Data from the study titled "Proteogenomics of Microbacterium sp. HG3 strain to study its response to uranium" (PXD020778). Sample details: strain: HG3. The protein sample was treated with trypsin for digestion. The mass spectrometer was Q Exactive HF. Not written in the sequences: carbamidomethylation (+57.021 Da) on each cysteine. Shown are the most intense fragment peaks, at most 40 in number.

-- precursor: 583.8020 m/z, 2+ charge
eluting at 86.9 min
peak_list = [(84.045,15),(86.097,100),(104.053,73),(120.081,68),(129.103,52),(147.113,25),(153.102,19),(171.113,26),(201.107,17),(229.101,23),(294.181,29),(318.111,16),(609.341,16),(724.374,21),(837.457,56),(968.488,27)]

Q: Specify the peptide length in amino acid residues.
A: A total of 10 residues.

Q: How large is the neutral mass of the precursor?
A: (m/z − 1.00728) × 2 = 1165.589 Da.

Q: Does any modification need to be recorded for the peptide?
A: No, there is none to report.

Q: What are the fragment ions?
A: y1 +K = 147.113; y2 +F = 294.181; y5 +MAL = 609.341; y6 +D = 724.374; y7 +L = 837.457; y8 +M = 968.488; y1-18 = 129.103; a2 = 171.113; internal PM-28 = 201.107; internal PM = 229.101; internal DMA = 318.111; immonium L/I = 86.097; immonium M = 104.053; immonium F = 120.081

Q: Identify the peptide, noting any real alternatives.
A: TPMLDMALFK
ID confidence: 99%

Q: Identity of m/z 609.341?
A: Ion: y5. m/z: 609.341. Corresponds to the last 5 residues (MALFK), charge 1+.